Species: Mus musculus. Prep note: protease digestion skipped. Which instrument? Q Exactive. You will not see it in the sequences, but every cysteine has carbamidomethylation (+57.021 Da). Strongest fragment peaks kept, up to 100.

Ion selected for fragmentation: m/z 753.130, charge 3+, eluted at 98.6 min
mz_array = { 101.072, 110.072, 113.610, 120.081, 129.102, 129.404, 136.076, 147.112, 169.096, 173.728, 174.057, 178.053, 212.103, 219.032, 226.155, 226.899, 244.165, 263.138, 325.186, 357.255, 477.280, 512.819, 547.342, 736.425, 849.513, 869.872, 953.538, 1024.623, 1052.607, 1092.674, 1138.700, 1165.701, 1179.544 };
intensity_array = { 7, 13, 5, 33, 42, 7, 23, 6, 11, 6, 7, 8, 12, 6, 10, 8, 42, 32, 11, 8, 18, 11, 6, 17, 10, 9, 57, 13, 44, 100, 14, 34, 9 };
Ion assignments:
- 147.112: y1+
- 244.165: y2+
- 357.255: y3+
- 1092.674: y10+
- 953.538: b10+
- 477.280: b10++
- 1052.607: b11+
- 1165.701: b12+
- 129.102: y1-H2O+
- 226.155: y2-H2O+
- 1024.623: a11+
- 212.103: internal-PN
- 325.186: internal-LPN
- 101.072: imm. Q
Sequences that fit: {"LGRVTIAQGGVLPNIQAVLLPK": "fairly high"}
Cleavages seen: 6 of 21
Observed mass: 2256.368 Da
Order taken from the database: L1-G10, P13-L19